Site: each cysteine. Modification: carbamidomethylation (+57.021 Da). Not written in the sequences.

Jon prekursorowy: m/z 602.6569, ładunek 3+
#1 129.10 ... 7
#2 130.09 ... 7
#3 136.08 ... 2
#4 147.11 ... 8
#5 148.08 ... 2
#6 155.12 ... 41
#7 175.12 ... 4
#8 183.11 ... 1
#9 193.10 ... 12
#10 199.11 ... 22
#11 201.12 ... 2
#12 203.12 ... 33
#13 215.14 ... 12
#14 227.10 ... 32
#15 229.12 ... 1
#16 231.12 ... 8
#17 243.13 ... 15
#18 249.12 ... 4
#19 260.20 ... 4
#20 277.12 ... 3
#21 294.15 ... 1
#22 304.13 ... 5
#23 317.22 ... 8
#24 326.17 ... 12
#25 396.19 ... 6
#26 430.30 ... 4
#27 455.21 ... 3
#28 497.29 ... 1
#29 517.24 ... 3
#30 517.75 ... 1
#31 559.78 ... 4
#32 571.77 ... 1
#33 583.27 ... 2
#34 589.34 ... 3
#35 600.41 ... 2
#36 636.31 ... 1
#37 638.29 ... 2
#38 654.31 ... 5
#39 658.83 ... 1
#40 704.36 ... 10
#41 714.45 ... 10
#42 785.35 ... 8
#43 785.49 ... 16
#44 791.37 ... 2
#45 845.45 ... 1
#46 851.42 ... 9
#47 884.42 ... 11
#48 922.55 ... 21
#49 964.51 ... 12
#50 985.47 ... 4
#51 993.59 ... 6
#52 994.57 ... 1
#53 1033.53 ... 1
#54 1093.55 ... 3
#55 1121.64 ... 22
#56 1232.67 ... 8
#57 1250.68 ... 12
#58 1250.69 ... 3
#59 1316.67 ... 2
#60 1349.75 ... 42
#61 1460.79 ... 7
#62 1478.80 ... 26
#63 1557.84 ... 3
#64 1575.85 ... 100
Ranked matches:
1. VMPEVEGAAHANGLLGLK	99%
PTMs: none | Formula: C79H132N22O24S | Monoisotopic mass: 1804.9506 Da | Bond coverage: 14 of 17 | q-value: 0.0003 | Taxon: Nematostella vectensis | Neutral mass: 1804.949 Da | Order not fixed by the main ion series: V1-M2, G7-A8, G13-L14
Interpreted peaks: y1-H2O at 129.10; y1-NH3 at 130.09; y1 at 147.11; int PE-CO at 199.11; int EV-CO at 201.12; a2 at 203.12; int PE at 227.10; int EV at 229.12; b2 at 231.12; y2 at 260.20; y3 at 317.22; int PEV at 326.17; y4 at 430.30; int PEVE at 455.21; y10^2 at 497.29; int PEVEGA at 583.27; y6 at 600.41; y7 at 714.45; y8 at 785.49; b9 at 884.42; y9 at 922.55; y10 at 993.59; y12 at 1121.64; y13-H2O at 1232.67; y13 at 1250.68; y14 at 1349.75; y15-H2O at 1460.79; y15 at 1478.80; y16-H2O at 1557.84; y16 at 1575.85

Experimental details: Source organism: Nematostella vectensis. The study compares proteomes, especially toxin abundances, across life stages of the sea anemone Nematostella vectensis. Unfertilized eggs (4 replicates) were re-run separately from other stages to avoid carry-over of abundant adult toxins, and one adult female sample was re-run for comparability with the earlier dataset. The proteins underwent trypsin digestion. The instrument was Q Exactive. Fragment peaks have been charge-reduced to 1+ wherever their charge could be determined.